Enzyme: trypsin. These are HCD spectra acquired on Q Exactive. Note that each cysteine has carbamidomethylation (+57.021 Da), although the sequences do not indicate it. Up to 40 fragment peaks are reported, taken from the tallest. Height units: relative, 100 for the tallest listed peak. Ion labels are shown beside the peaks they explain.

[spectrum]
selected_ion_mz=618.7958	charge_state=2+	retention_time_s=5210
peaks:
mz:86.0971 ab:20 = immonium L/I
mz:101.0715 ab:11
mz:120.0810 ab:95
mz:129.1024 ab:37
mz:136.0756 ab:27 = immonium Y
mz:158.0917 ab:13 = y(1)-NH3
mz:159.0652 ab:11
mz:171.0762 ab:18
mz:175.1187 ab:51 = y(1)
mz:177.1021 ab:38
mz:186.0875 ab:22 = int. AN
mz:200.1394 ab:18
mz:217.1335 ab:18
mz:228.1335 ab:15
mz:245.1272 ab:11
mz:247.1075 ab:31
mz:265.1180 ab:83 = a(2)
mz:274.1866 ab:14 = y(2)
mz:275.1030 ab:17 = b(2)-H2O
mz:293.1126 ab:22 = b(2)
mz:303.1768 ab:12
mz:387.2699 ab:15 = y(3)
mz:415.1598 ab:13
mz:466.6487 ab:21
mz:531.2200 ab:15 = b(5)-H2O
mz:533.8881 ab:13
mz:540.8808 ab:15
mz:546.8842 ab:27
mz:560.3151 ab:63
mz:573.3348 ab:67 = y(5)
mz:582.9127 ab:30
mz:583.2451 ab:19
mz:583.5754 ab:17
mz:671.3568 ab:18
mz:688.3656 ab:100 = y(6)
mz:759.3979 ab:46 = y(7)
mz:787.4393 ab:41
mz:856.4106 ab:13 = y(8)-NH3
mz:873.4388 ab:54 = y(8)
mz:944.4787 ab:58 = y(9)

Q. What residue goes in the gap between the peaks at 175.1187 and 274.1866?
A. Gap: 99.0679 | Match: valine (V) | Residue mass: 99.0684

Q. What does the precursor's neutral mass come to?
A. Multiplying (m/z − 1.00728) by 2 gives a neutral mass of 1235.577 Da.

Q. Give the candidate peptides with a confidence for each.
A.
* EYANADGELVR	secure, 99%

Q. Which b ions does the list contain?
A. b2.

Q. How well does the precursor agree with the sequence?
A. Theoretical m/z 618.7964; mass error -1.0 ppm.

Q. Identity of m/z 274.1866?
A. Assignment for m/z 274.1866: y(2), i.e. the last 2 residues (VR), charge 1+.

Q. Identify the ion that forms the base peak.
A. Ion: y(6). m/z: 688.3656. Corresponds to the last 6 residues (DGELVR), charge 1+.